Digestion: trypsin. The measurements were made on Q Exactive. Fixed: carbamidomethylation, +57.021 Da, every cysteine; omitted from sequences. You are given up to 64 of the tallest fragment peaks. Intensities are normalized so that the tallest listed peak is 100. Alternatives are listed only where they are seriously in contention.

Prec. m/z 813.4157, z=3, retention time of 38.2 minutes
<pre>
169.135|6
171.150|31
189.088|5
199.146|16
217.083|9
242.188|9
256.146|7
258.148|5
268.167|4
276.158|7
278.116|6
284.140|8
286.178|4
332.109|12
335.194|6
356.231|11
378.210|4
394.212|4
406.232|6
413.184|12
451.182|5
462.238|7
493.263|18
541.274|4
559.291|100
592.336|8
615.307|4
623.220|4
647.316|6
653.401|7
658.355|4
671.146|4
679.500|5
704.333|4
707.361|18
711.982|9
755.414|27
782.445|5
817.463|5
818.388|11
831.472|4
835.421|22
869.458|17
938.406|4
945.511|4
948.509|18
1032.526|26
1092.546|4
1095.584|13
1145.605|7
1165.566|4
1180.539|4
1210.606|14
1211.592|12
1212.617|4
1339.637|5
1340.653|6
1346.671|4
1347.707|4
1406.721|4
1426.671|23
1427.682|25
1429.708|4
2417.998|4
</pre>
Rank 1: LKNPTVEYM(ox)NSIYNPVPWEK
Est. probability: 99%
Mods: oxidation on M9
Formula: C112H168N26O33S
Theoretical neutral mass: 2437.1988 Da
Bonds covered: 14 of 19
Precursor neutral mass: 2437.225 Da
Assignments:
<pre>
169.135|6 = unknown
171.150|31 = unknown
189.088|5 = unknown
199.146|16 = unknown
217.083|9 = unknown
242.188|9 = b2
256.146|7 = unknown
258.148|5 = y2-H2O
268.167|4 = unknown
276.158|7 = y2
278.116|6 = unknown
284.140|8 = unknown
286.178|4 = unknown
332.109|12 = unknown
335.194|6 = unknown
356.231|11 = b3
378.210|4 = y6^2
394.212|4 = unknown
406.232|6 = unknown
413.184|12 = int(PWE)
451.182|5 = unknown
462.238|7 = y3
493.263|18 = unknown
541.274|4 = y4-H2O
559.291|100 = y4
592.336|8 = unknown
615.307|4 = unknown
623.220|4 = unknown
647.316|6 = b11^2
653.401|7 = b6
658.355|4 = y5
671.146|4 = unknown
679.500|5 = unknown
704.333|4 = unknown
707.361|18 = unknown
711.982|9 = unknown
755.414|27 = y6
782.445|5 = b7
817.463|5 = unknown
818.388|11 = unknown
831.472|4 = unknown
835.421|22 = unknown
869.458|17 = y7
938.406|4 = unknown
945.511|4 = b8
948.509|18 = unknown
1032.526|26 = y8
1092.546|4 = b9
1095.584|13 = unknown
1145.605|7 = y9
1165.566|4 = unknown
1180.539|4 = unknown
1210.606|14 = unknown
1211.592|12 = unknown
1212.617|4 = unknown
1339.637|5 = unknown
1340.653|6 = unknown
1346.671|4 = y11
1347.707|4 = unknown
1406.721|4 = b12
1426.671|23 = unknown
1427.682|25 = unknown
1429.708|4 = unknown
2417.998|4 = unknown
</pre>